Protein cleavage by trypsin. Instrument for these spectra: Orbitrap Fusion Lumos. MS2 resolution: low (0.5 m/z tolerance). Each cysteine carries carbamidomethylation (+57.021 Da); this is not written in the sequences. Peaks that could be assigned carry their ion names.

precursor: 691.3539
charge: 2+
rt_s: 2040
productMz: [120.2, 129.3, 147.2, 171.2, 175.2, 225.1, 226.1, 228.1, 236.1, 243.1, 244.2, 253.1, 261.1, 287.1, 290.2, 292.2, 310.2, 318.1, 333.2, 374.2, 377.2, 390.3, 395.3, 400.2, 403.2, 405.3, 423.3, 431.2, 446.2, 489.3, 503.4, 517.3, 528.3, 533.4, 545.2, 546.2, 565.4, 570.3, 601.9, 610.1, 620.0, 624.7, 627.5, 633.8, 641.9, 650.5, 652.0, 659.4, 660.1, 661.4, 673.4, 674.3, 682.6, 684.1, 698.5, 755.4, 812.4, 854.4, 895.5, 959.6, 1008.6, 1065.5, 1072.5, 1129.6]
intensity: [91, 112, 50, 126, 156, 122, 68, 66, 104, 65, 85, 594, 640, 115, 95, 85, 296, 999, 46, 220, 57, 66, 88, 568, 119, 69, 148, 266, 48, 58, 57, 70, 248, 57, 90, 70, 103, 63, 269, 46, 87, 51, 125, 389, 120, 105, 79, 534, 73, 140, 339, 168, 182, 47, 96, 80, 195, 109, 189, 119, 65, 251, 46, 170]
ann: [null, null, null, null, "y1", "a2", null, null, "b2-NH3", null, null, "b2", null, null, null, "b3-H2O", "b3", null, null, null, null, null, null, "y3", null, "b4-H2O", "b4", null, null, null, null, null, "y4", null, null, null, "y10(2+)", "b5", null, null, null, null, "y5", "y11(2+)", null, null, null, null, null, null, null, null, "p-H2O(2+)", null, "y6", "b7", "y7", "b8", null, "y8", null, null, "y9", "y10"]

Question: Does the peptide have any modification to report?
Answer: Yes, list oxidation on M5.

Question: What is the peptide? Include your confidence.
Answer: DHGLM[Oxidation]NAVKPQR
Posterior probability: 99%

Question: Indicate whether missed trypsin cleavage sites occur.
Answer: There are none.

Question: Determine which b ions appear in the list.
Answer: b2, b3, b4, b5, b7 and b8.

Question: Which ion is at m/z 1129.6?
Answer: It is y10 at m/z 1129.6: the last 10 residues (GLMNAVKPQR), charge 1+.

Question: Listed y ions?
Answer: y1, y3, y4, y5, y6, y7, y8, y9, y10 and y11.